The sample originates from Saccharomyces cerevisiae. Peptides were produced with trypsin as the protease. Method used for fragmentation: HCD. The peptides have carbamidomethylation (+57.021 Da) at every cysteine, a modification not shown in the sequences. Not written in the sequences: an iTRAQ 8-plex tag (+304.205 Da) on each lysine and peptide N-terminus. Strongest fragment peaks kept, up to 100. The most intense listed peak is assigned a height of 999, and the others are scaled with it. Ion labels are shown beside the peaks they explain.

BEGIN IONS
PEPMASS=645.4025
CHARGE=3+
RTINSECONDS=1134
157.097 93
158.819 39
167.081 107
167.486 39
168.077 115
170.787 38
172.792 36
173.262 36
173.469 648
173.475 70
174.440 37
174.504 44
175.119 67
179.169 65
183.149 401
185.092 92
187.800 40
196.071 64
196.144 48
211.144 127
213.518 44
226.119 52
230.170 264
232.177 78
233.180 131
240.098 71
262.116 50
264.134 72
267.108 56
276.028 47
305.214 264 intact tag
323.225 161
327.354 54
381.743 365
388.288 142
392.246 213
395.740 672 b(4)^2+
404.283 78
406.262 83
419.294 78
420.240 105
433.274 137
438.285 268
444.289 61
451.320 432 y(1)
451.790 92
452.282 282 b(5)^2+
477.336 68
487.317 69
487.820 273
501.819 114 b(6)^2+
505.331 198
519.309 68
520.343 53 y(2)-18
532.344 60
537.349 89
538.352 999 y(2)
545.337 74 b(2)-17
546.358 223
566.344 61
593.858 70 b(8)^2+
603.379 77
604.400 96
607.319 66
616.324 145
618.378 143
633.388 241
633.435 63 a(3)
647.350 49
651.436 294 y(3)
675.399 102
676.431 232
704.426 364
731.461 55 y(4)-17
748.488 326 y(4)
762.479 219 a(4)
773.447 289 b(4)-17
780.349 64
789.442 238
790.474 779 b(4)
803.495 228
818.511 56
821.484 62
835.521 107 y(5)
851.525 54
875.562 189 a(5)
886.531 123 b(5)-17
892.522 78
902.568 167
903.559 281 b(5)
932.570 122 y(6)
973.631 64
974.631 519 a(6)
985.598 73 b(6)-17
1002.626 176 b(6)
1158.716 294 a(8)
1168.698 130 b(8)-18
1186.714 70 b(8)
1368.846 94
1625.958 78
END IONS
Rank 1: RTVEIVPSPISK (confidence 0.99)
Mods: only the fixed ones | Formula: C73[13C]14H152N22[15N]2O24 | Precursor error: +1.8 ppm | Matched intensity: 45% | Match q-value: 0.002 | Protein match: Ubiquitin carboxyl-terminal hydrolase 3 (UBP3, Q01477) | Precursor neutral mass: 1933.186 Da | Residues whose order the peaks leave open: R1-E4